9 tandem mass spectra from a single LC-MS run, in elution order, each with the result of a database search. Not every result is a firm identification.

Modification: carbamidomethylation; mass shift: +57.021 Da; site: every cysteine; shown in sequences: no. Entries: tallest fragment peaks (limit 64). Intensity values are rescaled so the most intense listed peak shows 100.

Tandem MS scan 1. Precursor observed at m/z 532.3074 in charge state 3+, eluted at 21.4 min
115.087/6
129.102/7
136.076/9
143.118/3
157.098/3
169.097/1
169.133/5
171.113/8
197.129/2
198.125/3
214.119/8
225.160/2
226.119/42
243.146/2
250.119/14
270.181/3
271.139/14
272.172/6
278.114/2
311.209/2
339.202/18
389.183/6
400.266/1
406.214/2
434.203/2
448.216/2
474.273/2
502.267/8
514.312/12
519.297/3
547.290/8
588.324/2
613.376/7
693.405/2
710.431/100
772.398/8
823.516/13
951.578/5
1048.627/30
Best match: LGVNYPQIPVNKPR (very high)
Share of listed intensity explained: 95%
Protein match: Catalase (katA, P77872)
Neutral mass: 1593.900 Da
Order taken from the database: L1-G2, N4-Y5, P13-R14
Interpreted peaks:
| m/z | ion |
|---|---|
| 710.431 | y6+ |
| 226.119 | PQ internal |
| 1048.627 | y9+ |
| 339.202 | PQI internal |
| 271.139 | GVN internal |
| 250.119 | NY-CO internal |
| 823.516 | y7+ |
| 514.312 | y4+ |
| 136.076 | Y immonium |
| 171.113 | b2+ |
| 502.267 | YPQI internal |
| 214.119 | VN internal |
| 547.290 | b5+ |
| 772.398 | b7+ |
| 613.376 | y5+ |
| 129.102 | GV-CO internal |
| 272.172 | y2+ |
| 389.183 | YPQ internal |
| 169.133 | PV-CO internal |
| 951.578 | y8+ |
| 270.181 | b3+ |
| 143.118 | a2+ |
| 198.125 | PQ-CO internal |
| 157.098 | GV internal |
| 519.297 | a5+ |
| 693.405 | y6-NH3+ |
| 197.129 | PV internal |
| 434.203 | GVNY internal |
| 243.146 | NK internal |
| 278.114 | NY internal |
| 400.266 | y3+ |

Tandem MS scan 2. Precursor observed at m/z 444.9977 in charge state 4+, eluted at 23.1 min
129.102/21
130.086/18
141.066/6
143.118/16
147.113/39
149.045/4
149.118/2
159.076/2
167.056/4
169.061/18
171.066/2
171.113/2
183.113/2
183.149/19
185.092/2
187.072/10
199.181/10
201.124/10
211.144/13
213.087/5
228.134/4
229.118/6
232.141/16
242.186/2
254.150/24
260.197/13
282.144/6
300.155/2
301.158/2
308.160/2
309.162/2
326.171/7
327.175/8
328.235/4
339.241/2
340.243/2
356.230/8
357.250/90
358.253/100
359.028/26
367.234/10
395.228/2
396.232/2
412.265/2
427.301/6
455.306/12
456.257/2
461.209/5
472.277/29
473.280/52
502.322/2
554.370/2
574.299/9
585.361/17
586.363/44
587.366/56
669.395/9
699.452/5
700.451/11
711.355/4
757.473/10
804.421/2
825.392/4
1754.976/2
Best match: KGAVVVDIGINHLNDGR (high)
Share of listed intensity explained: 9%
Protein match: Bifunctional protein FolD (folD, P56467)
Neutral mass: 1775.962 Da
Order taken from the database: K1-V4, I8-I10, N14-D15, G16-R17
Interpreted peaks:
| m/z | ion |
|---|---|
| 232.141 | y2+ |
| 455.306 | b5+ |
| 669.395 | b7+ |
| 574.299 | y5+ |
| 356.230 | b4+ |
| 427.301 | a5+ |
| 461.209 | y4+ |
| 711.355 | y6+ |
| 328.235 | a4+ |
| 825.392 | y7+ |
| 554.370 | b6+ |

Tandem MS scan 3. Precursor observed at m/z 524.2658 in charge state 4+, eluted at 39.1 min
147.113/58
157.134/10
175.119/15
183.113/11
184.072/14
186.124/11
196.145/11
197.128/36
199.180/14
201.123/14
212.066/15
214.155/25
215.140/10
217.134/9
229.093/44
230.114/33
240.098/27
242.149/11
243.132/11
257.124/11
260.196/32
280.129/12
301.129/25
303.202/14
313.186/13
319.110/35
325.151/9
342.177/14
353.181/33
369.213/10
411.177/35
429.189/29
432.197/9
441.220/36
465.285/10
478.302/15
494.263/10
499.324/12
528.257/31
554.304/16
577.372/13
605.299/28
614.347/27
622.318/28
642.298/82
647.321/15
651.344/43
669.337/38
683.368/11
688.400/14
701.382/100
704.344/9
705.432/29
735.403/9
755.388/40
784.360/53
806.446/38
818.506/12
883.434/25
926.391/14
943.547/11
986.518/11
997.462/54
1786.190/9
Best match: HYQVNIITQNVDDLHER (very high)
Share of listed intensity explained: 33%
Protein match: NAD-dependent protein deacylase (cobB, O25849)
Neutral mass: 2093.034 Da
Order taken from the database: H1-Y2, I7-Q9, H15-E16
Interpreted peaks:
| m/z | ion |
|---|---|
| 642.298 | b5+ |
| 997.462 | y8+ |
| 784.360 | y6+ |
| 755.388 | b6+ |
| 669.337 | y5+ |
| 441.220 | y3+ |
| 411.177 | b3-H2O+ |
| 528.257 | b4+ |
| 429.189 | b3+ |
| 301.129 | b2+ |
| 883.434 | y7+ |
| 554.304 | y4+ |
| 175.119 | y1+ |
| 342.177 | QVN internal |
| 704.344 | b12-H2O++ |

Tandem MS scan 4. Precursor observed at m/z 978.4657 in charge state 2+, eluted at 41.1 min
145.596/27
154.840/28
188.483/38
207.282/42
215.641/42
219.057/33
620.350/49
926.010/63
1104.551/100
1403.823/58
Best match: YSYTHSISPNADIGQFR (low)
Neutral mass: 1954.917 Da
Interpreted peaks:
| m/z | ion |
|---|---|
| 1104.551 | y10+ |
| 620.350 | y5+ |

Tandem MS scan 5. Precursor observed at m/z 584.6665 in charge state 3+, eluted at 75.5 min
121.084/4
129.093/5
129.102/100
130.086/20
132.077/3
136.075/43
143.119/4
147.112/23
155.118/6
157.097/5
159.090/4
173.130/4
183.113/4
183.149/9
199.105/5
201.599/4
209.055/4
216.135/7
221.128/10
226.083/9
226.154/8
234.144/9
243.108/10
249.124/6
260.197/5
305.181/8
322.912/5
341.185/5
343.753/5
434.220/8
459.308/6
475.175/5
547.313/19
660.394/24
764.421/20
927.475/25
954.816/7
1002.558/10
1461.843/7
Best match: KAPKDPINDLLIEASK (high)
Share of listed intensity explained: 50%
Protein match: Glyceraldehyde-3-phosphate dehydrogenase (gapA, P55971)
Neutral mass: 1750.978 Da
Order taken from the database: K1-I7, N8-L10
Interpreted peaks:
| m/z | ion |
|---|---|
| 129.102 | y1-H2O+ |
| 660.394 | y6+ |
| 147.112 | y1+ |
| 130.086 | y1-NH3+ |
| 547.313 | y5+ |
| 1002.558 | y9+ |
| 234.144 | y2+ |
| 305.181 | y3+ |
| 434.220 | y4+ |
| 216.135 | y2-H2O+ |
| 183.113 | b2-NH3+ |

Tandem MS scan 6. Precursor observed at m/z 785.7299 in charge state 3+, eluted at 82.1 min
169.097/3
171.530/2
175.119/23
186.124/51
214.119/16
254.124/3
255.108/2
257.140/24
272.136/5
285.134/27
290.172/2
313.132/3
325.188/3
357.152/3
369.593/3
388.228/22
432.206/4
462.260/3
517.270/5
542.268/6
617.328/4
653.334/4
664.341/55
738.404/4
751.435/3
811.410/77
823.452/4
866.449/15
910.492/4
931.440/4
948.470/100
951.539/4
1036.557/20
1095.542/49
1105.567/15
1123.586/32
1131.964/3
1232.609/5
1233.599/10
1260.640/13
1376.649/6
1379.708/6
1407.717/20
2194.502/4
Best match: NVGDRPVQIGSHFHFFEVNR (very high)
Share of listed intensity explained: 88%
Protein match: Urease subunit alpha (ureA, P14916)
Neutral mass: 2354.168 Da
Order taken from the database: N1-V2, G3-R5, P6-Q8, V18-N19
Interpreted peaks:
| m/z | ion |
|---|---|
| 948.470 | y7+ |
| 811.410 | y6+ |
| 664.341 | y5+ |
| 186.124 | a2+ |
| 1095.542 | y8+ |
| 1123.586 | b11+ |
| 285.134 | HF internal |
| 257.140 | HF-CO internal |
| 175.119 | y1+ |
| 388.228 | y3+ |
| 1407.717 | b13+ |
| 1036.557 | b10+ |
| 214.119 | b2+ |
| 866.449 | b8+ |
| 1105.567 | b11-H2O+ |
| 1260.640 | b12+ |
| 1376.649 | y11+ |
| 542.268 | b5+ |
| 272.136 | y2-NH3+ |
| 517.270 | y4+ |
| 931.440 | y7-NH3+ |
| 432.206 | FHF internal |
| 325.188 | PVQ internal |

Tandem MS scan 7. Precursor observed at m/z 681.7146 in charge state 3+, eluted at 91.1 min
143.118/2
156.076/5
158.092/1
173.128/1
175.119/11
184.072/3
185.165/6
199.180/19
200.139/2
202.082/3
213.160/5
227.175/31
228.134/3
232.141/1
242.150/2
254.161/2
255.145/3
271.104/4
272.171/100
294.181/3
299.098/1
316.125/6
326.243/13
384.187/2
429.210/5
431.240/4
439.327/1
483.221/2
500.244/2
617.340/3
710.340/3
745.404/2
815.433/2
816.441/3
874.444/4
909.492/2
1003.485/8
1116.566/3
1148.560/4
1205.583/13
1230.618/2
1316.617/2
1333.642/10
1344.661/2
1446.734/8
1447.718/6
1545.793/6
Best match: ILVIQGPNLNMLGHRDPR (high)
Share of listed intensity explained: 61%
Protein match: 3-dehydroquinate dehydratase (aroQ, Q48255)
Neutral mass: 2042.122 Da
Order taken from the database: Q5-D16
Interpreted peaks:
| m/z | ion |
|---|---|
| 272.171 | y2+ |
| 227.175 | b2+ |
| 199.180 | a2+ |
| 326.243 | b3+ |
| 175.119 | y1+ |
| 185.165 | LV-CO internal |
| 213.160 | LV internal |
| 255.145 | y2-NH3+ |
| 228.134 | NL internal |
| 200.139 | NL-CO internal |
| 242.150 | IQ internal |
| 254.161 | y2-H2O+ |
| 158.092 | y1-NH3+ |
| 439.327 | b4+ |

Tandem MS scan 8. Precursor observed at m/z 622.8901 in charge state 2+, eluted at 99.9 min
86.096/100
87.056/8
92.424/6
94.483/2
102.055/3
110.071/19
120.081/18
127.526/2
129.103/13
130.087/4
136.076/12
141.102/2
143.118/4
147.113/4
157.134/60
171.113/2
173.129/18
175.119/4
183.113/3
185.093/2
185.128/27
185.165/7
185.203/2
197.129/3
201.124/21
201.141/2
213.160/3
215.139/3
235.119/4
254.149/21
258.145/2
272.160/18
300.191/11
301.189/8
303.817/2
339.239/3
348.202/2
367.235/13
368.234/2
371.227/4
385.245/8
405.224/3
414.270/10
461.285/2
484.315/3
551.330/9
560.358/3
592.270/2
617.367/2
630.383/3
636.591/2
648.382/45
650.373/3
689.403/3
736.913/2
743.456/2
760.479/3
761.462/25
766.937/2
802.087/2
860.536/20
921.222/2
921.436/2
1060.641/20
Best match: AISLVLPHLGPK (very high)
Share of listed intensity explained: 81%
Neutral mass: 1243.766 Da
Order taken from the database: A1-I2, G10-P11
Interpreted peaks:
| m/z | ion |
|---|---|
| 86.096 | L/I immonium |
| 157.134 | a2+ |
| 648.382 | y6+ |
| 185.128 | b2+ |
| 761.462 | y7+ |
| 201.124 | IS internal |
| 254.149 | b3-H2O+ |
| 860.536 | y8+ |
| 1060.641 | y10+ |
| 110.071 | H immonium |
| 272.160 | b3+ |
| 173.129 | IS-CO internal |
| 129.103 | y1-H2O+ |
| 367.235 | b4-H2O+ |
| 300.191 | SLV internal |
| 414.270 | y4+ |
| 551.330 | y5+ |
| 301.189 | y3+ |
| 385.245 | b4+ |
| 185.165 | LV-CO internal |
| 235.119 | PH internal |
| 147.113 | y1+ |
| 143.118 | LG-CO internal |
| 130.087 | y1-NH3+ |
| 405.224 | PHLG internal |
| 183.113 | IS-H2O internal |
| 484.315 | b5+ |
| 213.160 | LV internal |
| 348.202 | LPH internal |
| 171.113 | LG internal |
| 461.285 | LPHL internal |

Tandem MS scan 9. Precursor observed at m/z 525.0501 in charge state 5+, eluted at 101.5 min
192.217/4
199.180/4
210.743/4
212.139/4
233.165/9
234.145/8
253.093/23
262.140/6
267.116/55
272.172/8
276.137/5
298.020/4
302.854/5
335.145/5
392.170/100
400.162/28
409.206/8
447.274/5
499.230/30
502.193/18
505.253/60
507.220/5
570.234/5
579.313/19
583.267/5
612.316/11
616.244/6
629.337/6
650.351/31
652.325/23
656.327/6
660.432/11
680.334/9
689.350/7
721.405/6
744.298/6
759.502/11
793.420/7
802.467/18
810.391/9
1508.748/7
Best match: M(+15.99)KTEDFHHVIDNNLTSAFIGCR (high)
Share of listed intensity explained: 39%
Neutral mass: 2620.214 Da
Order taken from the database: M1-K2, T3-T15, S16-A17, C21-R22
Interpreted peaks:
| m/z | ion |
|---|---|
| 392.170 | y3+ |
| 505.253 | y4+ |
| 400.162 | DFH internal |
| 652.325 | y5+ |
| 810.391 | y7+ |
| 276.137 | b2+ |
| 335.145 | y2+ |
| 212.139 | b2-CH4SO+ |

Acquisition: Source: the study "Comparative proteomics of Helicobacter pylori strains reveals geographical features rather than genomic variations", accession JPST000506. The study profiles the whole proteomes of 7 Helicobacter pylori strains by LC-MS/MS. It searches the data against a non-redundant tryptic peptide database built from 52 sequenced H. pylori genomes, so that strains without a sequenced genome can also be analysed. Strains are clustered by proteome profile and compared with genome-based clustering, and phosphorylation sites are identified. Experimental condition: organism: Helicobacter pylori. Enzymatic digestion was performed using trypsin.